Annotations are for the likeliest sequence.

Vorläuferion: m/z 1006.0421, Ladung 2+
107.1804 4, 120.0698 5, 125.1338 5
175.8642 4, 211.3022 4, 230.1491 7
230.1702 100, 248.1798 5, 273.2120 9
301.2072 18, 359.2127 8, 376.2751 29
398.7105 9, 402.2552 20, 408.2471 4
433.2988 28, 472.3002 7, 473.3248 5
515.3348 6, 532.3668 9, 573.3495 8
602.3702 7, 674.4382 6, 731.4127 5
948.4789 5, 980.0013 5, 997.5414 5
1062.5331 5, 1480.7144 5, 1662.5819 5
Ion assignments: 230.1702: intact tag | 273.2120: a(1) | 301.2072: b(1) | 376.2751: y(1) | 402.2552: b(2) | 433.2988: y(2) | 515.3348: b(3) | 532.3668: y(3) | 602.3702: b(4) | 674.4382: y(5) | 731.4127: b(5)
Peptide candidates:
1. (+229.16)-ATLSESENFEAAVGK(+229.16) [99%]
Molecular formula: C82[13C]8H145N19[15N]2O30 | Calculated mass: 2010.0675 Da | Precursor mass error: +1.1 ppm | Bond coverage: 9 of 14 | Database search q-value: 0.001 | Protein match: N-acylethanolamine-hydrolyzing acid amidase (NAAA, Q02083) | Organism: Homo sapiens | Order not fixed by the main ion series: S6-E10

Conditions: Species of origin: Homo sapiens. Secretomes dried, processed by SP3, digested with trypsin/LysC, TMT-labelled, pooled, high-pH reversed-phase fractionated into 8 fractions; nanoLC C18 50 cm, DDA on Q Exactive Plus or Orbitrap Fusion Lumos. Sample details: material: secretome (cell culture supernatant). Enzymatic digestion was performed using trypsin.